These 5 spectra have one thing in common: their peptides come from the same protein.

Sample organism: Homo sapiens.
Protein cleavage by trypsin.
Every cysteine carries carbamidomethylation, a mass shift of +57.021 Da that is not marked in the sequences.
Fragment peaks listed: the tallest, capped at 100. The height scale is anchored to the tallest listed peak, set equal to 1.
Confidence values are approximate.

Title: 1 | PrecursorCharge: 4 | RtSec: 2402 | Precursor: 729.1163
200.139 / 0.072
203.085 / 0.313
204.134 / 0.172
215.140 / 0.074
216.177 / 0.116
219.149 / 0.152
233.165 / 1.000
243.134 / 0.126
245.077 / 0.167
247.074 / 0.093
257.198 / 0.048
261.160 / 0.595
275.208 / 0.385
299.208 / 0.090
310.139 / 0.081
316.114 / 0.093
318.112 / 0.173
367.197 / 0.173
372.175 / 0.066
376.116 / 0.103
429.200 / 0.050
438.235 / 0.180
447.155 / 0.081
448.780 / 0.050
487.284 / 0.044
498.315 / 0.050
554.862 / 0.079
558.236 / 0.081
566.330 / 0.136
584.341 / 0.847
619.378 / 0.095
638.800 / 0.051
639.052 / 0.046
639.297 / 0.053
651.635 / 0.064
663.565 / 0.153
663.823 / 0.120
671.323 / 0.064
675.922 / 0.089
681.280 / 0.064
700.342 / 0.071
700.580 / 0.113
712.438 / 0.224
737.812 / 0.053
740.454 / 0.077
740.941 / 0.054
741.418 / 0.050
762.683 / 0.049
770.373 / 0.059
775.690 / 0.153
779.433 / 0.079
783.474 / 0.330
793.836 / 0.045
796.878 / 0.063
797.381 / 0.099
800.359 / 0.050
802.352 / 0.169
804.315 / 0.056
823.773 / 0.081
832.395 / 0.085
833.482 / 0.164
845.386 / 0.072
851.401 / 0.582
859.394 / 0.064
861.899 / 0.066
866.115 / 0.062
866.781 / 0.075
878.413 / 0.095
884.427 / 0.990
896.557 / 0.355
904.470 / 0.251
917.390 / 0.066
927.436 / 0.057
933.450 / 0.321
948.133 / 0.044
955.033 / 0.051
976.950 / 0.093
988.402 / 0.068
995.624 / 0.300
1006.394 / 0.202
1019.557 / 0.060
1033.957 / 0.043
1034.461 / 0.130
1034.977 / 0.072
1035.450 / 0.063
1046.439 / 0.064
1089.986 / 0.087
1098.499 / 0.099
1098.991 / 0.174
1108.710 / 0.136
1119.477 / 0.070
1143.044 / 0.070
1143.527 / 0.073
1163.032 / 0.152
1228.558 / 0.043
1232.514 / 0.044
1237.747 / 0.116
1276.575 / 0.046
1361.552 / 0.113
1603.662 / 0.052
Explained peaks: 275.208 y2 +KK, 487.284 y4 +PD, 584.341 y5 +P, 712.438 y6 +K, 783.474 y7 +A, 896.557 y8 +L, 448.780 y8^2, 995.624 y9 +V, 498.315 y9^2, 1108.710 y10 +I, 554.862 y10^2, 1237.747 y11 +E, 619.378 y11^2, 675.922 y12^2 +I, 740.454 y13^2 +E, 833.482 y15^2 +GE, 741.418 y20^3, 779.433 y21^3 +N, 866.115 y23^3 +EM, 904.470 y24^3 +D, 948.133 y25^3 +M, 203.085 b2 +AM, 318.112 b3 +D, 447.155 b4 +E, 1006.394 b9, 1119.477 b10 +I, 257.198 y2-H2O, 566.330 y5-H2O, 988.402 b9-H2O, 310.139 PPD internal, 316.114 EGE internal, 372.175 EIE internal, 376.116 MDE internal, 429.200 EIEG internal, 438.235 KPPD internal
Peptide matches: {"AMDEMNGKEIEGEEIEIVLAKPPDKK": "good"}

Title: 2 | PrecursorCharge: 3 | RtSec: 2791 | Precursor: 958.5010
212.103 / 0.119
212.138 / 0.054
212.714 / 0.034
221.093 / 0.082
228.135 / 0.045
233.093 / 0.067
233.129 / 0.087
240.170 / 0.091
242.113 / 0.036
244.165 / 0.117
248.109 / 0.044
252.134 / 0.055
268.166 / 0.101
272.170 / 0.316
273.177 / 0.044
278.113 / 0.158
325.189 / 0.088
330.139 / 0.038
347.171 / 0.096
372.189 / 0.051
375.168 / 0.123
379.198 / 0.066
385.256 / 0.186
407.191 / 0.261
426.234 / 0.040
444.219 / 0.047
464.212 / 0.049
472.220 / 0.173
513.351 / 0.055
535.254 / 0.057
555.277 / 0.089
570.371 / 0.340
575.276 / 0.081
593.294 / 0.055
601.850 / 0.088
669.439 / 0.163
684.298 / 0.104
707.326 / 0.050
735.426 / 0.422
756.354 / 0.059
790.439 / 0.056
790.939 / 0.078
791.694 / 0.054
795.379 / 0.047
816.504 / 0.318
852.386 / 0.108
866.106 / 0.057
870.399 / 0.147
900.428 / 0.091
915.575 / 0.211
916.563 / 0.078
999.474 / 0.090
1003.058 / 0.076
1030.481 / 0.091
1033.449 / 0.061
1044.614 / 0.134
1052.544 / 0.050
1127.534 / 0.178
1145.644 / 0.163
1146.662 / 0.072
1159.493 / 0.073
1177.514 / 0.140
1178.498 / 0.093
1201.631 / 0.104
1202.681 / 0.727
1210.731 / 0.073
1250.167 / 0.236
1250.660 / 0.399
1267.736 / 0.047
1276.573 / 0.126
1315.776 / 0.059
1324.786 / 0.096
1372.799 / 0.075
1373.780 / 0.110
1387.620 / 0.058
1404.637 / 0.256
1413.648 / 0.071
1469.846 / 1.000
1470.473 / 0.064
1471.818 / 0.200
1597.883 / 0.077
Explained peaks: 272.170 y2 +PR, 385.256 y3 +I, 513.351 y4 +K, 570.371 y5 +G, 669.439 y6 +V, 816.504 y7 +F, 915.575 y8 +V, 1044.614 y9 +E, 1202.681 y11 +GT, 601.850 y11^2, 1315.776 y12 +I, 1372.799 y13 +G, 1469.846 y14 +P, 735.426 y14^2, 1597.883 y15 +Q, 1201.631 y23^2, 1250.167 y24^2 +P, 221.093 b2 +YG, 278.113 b3 +G, 375.168 b4 +P, 472.220 b5 +P, 684.298 b7 +PD, 870.399 b9 +SV, 1033.449 b10 +Y, 1177.514 b12 +SG, 1276.573 b13 +V, 1404.637 b14 +Q, 790.439 y15-H2O^2, 790.939 y15-NH3^2, 852.386 b9-H2O, 1159.493 b12-H2O, 1387.620 b14-NH3, 347.171 a4, 212.103 GGP internal, 228.135 VQ internal, 252.134 GPP internal, 268.166 PGI internal, 325.189 VQP internal, 372.189 SGVQ internal, 407.191 PPPD internal, 426.234 PGIGT internal, 555.277 PGIGTE internal, 593.294 PPPDSV internal, 1250.660 y24^2+i
Peptide matches: {"YGGPPPDSVYSGVQPGIGTEVFVGKIPR": "firm"}

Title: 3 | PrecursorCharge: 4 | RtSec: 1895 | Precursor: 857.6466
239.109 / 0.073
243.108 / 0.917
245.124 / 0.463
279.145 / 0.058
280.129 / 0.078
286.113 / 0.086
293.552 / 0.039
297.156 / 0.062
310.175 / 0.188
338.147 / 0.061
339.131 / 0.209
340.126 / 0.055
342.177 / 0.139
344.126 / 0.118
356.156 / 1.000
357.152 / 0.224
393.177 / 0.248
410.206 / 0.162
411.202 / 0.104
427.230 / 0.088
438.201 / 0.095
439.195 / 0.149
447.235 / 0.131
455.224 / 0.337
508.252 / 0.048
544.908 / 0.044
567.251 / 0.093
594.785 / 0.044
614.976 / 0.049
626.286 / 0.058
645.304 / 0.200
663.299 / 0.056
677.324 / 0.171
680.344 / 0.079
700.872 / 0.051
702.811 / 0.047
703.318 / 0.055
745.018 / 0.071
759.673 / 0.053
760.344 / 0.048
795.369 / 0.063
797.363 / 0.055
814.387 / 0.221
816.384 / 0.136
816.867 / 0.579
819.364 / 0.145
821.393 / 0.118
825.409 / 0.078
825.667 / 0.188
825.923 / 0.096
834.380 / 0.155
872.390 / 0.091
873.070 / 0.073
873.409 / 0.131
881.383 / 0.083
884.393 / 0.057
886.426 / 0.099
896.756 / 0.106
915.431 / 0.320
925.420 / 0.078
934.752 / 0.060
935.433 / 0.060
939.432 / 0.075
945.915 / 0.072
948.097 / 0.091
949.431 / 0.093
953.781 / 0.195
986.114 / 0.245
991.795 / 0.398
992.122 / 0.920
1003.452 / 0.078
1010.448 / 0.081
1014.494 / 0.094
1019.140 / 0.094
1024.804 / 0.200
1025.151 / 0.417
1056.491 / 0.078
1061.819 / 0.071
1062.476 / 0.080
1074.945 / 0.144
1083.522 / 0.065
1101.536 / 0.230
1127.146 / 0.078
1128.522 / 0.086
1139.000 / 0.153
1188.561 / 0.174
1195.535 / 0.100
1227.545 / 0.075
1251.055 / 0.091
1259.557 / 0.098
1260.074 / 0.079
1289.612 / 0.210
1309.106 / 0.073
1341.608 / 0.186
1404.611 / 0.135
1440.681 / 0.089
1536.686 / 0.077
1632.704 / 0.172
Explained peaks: 310.175 y2 +YK, 447.235 y3 +H, 677.324 y5 +TE, 814.387 y6 +H, 915.431 y7 +T, 1014.494 y8 +V, 1101.536 y9 +S, 1188.561 y10 +S, 594.785 y10^2, 1289.612 y11 +T, 645.304 y11^2, 1404.611 y12 +D, 702.811 y12^2, 1632.704 y14 +PM, 816.867 y14^2, 544.908 y14^3, 881.383 y15^2 +E, 945.915 y16^2 +E, 1010.448 y17^2 +E, 1074.945 y18^2 +E, 1139.000 y19^2 +K, 759.673 y19^3, 1195.535 y20^2 +L, 797.363 y20^3, 1259.557 y21^2 +Q, 1309.106 y22^2 +V, 873.070 y22^3, 896.756 y23^3 +A, 934.752 y24^3 +N, 953.781 y25^3 +G, 991.795 y26^3 +N, 1536.686 y27^2 +V, 1024.804 y27^3, 356.156 b3 +(+42.01)-ANQ, 455.224 b4 +V, 626.286 b6 +NG, 280.129 y4-NH3^2, 1083.522 y9-H2O, 872.390 y15-H2O^2, 1251.055 y21-NH3^2, 338.147 b3-H2O, 339.131 b3-NH3, 438.201 b4-NH3, 1003.452 b18-H2O^2, 427.230 a4, 243.108 NQ internal, 286.113 NGN internal, 342.177 NQV internal, 344.126 PMD internal, 357.152 NGNA internal, 703.318 y12^2+i, 873.409 y22^3+i, 992.122 y26^3+i
Peptide matches: {"(+42.01)-ANQVNGNAVQLKEEEEPMDTSSVTHTEHYK": "firm"}

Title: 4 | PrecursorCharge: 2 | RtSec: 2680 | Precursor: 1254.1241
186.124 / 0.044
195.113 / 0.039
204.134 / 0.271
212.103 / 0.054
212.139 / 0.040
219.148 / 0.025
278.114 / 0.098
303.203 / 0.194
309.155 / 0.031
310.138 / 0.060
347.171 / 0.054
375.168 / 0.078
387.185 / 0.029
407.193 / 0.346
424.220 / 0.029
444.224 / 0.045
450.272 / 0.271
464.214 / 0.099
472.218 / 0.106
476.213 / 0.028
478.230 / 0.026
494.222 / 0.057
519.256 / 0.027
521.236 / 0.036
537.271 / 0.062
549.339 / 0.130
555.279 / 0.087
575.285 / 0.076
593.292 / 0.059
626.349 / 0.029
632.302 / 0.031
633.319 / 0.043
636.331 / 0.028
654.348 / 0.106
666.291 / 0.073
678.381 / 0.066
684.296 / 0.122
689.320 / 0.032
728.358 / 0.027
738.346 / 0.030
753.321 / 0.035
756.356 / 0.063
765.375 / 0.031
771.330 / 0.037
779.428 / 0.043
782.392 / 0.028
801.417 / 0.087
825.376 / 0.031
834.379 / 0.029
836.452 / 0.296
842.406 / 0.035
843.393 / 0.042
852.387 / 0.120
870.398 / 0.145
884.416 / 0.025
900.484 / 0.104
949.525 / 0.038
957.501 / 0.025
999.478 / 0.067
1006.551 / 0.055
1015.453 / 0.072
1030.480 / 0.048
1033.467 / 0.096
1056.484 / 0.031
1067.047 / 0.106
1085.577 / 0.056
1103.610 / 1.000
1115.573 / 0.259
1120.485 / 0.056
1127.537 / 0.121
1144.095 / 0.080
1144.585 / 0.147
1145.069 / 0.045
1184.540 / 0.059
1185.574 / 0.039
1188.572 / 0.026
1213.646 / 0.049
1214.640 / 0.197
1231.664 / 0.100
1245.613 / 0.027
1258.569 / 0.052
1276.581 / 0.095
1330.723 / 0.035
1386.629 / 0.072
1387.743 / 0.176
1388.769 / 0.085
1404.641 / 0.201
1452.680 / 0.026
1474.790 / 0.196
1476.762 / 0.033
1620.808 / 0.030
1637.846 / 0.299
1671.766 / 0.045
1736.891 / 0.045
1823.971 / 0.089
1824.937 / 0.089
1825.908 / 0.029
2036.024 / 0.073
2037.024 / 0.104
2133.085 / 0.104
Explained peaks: 204.134 y2 +GK, 303.203 y3 +V, 450.272 y4 +F, 549.339 y5 +V, 678.381 y6 +E, 779.428 y7 +T, 836.452 y8 +G, 949.525 y9 +I, 1006.551 y10 +G, 1103.610 y11 +P, 1231.664 y12 +Q, 1330.723 y13 +V, 1387.743 y14 +G, 1474.790 y15 +S, 1637.846 y16 +Y, 1823.971 y18 +SV, 2036.024 y20 +PD, 2133.085 y21 +P, 1067.047 y21^2, 1115.573 y22^2 +P, 278.114 b3 +YGG, 375.168 b4 +P, 472.218 b5 +P, 684.296 b7 +PD, 771.330 b8 +S, 870.398 b9 +V, 1033.467 b10 +Y, 1120.485 b11 +S, 1276.581 b13 +GV, 1404.641 b14 +Q, 186.124 y2-H2O, 1213.646 y12-H2O, 1214.640 y12-NH3, 1620.808 y16-NH3, 666.291 b7-H2O, 753.321 b8-H2O, 852.387 b9-H2O, 1015.453 b10-H2O, 1258.569 b13-H2O, 1386.629 b14-H2O, 347.171 a4, 444.224 a5, 842.406 a9, 1245.613 prec-NH3^2, 195.113 PP internal, 212.103 GGP internal, 309.155 GGPP internal, 310.138 PPD internal, 387.185 GTEV internal, 407.193 PPPD internal, 494.222 PPPDS internal, 555.279 PGIGTE internal, 593.292 PPPDSV internal, 2037.024 y20+i
Peptide matches: {"YGGPPPDSVYSGVQPGIGTEVFVGK": "firm"}

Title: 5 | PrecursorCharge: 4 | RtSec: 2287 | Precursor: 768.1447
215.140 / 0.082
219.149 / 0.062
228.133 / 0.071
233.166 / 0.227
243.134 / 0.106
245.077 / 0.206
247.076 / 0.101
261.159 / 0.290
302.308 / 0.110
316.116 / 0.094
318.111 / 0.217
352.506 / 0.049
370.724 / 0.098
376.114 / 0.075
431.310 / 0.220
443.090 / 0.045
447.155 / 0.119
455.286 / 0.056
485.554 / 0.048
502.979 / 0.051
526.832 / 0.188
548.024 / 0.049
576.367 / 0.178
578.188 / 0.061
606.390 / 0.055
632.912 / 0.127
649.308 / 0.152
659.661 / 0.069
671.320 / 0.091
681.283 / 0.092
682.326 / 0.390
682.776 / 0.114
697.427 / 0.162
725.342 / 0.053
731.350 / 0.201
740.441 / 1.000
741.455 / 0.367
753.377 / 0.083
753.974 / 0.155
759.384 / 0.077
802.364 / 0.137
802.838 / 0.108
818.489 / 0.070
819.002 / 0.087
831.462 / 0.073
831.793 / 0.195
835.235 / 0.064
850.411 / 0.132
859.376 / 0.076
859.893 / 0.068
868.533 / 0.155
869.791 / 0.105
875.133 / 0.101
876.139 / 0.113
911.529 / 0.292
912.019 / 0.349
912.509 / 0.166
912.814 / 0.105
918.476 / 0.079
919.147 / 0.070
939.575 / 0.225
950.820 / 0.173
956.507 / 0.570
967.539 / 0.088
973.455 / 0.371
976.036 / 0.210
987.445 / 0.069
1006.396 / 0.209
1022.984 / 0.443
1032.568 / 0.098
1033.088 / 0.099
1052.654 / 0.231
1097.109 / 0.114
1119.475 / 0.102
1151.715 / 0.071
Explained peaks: 431.310 y3 +KKR, 740.441 y6 +PPD, 370.724 y6^2, 868.533 y7 +K, 939.575 y8 +A, 1052.654 y9 +L, 526.832 y9^2, 1151.715 y10 +V, 576.367 y10^2, 632.912 y11^2 +I, 697.427 y12^2 +E, 753.974 y13^2 +I, 502.979 y13^3, 818.489 y14^2 +E, 911.529 y16^2 +GE, 976.036 y17^2 +E, 1032.568 y18^2 +I, 1097.109 y19^2 +E, 831.462 y22^3 +NGK, 875.133 y23^3 +M, 956.507 y25^3 +DE, 318.111 b3 +AMD, 447.155 b4 +E, 578.188 b5 +M, 1006.396 b9, 1119.475 b10 +I, 967.539 y17-NH3^2, 215.140 EI-CO internal, 243.134 EI internal, 245.077 DE internal, 247.076 MD internal, 316.116 EGE internal, 376.114 MDE internal, 455.286 IEIV internal, 831.793 y22^3+i
Peptide matches: {"AMDEMNGKEIEGEEIEIVLAKPPDKKR": "firm"}

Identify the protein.
Heterogeneous nuclear ribonucleoprotein R (HNRNPR, O43390).

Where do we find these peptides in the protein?
ANQVNGNAVQLKEEEEPMDTSSVTHTEHYK (2-31), YGGPPPDSVYSGVQPGIGTEVFVGK (147-171), YGGPPPDSVYSGVQPGIGTEVFVGKIPR (147-174), AMDEMNGKEIEGEEIEIVLAKPPDKK (390-415), AMDEMNGKEIEGEEIEIVLAKPPDKKR (390-416).

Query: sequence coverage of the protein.
85/633 residues (13%).